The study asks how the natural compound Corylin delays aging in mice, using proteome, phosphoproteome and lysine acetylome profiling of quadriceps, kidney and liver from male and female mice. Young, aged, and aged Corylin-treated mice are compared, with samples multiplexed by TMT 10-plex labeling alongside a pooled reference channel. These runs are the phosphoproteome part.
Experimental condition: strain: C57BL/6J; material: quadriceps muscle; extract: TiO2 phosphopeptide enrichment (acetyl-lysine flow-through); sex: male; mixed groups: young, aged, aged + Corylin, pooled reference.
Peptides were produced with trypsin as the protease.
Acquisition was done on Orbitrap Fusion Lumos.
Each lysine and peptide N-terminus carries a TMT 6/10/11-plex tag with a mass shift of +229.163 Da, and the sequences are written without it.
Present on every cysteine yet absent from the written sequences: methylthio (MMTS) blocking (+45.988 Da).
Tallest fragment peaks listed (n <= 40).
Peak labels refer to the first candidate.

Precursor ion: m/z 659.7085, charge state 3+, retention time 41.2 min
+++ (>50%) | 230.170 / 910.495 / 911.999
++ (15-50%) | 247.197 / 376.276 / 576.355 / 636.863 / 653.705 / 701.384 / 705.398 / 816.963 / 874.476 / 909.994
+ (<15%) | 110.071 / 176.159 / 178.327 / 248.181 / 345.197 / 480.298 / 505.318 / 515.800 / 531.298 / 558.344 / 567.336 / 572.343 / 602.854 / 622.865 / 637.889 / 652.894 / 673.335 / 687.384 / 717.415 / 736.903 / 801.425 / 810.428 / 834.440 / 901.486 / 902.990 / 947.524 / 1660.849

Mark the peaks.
{"376.276": "y1 +K", "505.318": "y2 +E", "576.355": "y3 +A", "705.398": "y4 +Q[+0.9840]", "834.440": "y5 +E", "947.524": "y6 +L", "652.894": "y7++ +K", "717.415": "y8++ +E", "816.963": "y10++ +AQ", "345.197": "b1 +D", "673.335": "b4 +AQE", "515.800": "b5++ +K", "572.343": "b6++ +L", "636.863": "b7++ +E", "701.384": "b8++ +Q[+0.9840]", "736.903": "b9++ +A", "801.425": "b10++ +E", "558.344": "y3-H2O", "687.384": "y4-H2O", "653.705": "p-H2O+++", "230.170": "tag ion"}

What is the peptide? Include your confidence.
DAQEKLEQ[+0.9840]AEK
Certainty: confident